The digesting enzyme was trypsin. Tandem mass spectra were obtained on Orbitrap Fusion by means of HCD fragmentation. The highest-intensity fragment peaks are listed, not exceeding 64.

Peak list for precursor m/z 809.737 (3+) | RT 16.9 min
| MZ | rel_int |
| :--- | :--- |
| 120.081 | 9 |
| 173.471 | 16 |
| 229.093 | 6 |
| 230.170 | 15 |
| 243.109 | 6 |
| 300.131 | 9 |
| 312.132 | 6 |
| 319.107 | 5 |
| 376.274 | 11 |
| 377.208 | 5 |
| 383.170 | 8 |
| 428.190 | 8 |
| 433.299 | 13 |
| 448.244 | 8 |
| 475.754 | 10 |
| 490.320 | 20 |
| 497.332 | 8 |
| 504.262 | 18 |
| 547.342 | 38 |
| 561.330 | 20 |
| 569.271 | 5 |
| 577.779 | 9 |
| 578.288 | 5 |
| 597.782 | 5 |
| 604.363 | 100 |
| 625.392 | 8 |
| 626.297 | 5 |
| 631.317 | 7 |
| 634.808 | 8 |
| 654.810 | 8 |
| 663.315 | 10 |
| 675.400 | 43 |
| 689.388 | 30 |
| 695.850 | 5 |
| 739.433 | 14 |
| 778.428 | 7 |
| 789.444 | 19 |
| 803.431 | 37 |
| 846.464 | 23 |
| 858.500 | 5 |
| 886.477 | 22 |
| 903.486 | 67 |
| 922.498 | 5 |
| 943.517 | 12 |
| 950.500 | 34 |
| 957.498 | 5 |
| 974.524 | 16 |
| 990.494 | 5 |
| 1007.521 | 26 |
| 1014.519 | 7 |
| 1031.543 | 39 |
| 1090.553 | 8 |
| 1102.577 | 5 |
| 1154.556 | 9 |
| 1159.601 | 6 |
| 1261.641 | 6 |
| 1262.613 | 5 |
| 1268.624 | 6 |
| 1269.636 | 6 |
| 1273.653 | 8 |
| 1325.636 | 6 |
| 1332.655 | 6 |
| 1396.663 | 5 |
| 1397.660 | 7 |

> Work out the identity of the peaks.
120.08: imm. F; 229.09: internal GGN; 230.17: tag ion; 243.11: internal QN; 300.13: internal AGGN; 319.11: internal GM(+15.99)GG; 376.27: y1; 377.21: b1; 433.30: y2; 448.24: b2; 490.32: y3; 497.33: b3-CH4SO; 547.34: y4; 561.33: b3; 604.36: y5; 625.39: b4-CH4SO; 675.40: y6; 689.39: b4; 739.43: b5-CH4SO; 789.44: y7; 803.43: b5; 846.46: y8; 903.49: y9; 922.50: a6; 943.52: b7-CH4SO; 950.50: b6; 957.50: y10-NH3; 974.52: y10; 1007.52: b7; 1014.52: y11-NH3; 1031.54: y11; 1090.55: b8-CH4SO; 1102.58: y12; 1154.56: b8; 1159.60: y13; 1273.65: y15; 1332.66: b12-CH4SO; 1396.66: b12; 1397.66: b12 isotope

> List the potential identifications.
(+229.16)-M(+15.99)ALQNFGM(+15.99)GGGAGAGGNAGGGGK(+229.16)
Confidence: very high

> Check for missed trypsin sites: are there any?
The peptide contains none.

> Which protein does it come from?
1,3-beta-glucan synthase (CHLRE_13g574900v5, A0A2K3CZX6), residues 1061 to 1083.

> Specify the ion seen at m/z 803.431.
Assignment for m/z 803.431: b5, i.e. the first 5 residues (MALQN), charge 1+.

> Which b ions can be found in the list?
b1, b2, b3, b4, b5, b6, b7, b8 and b12.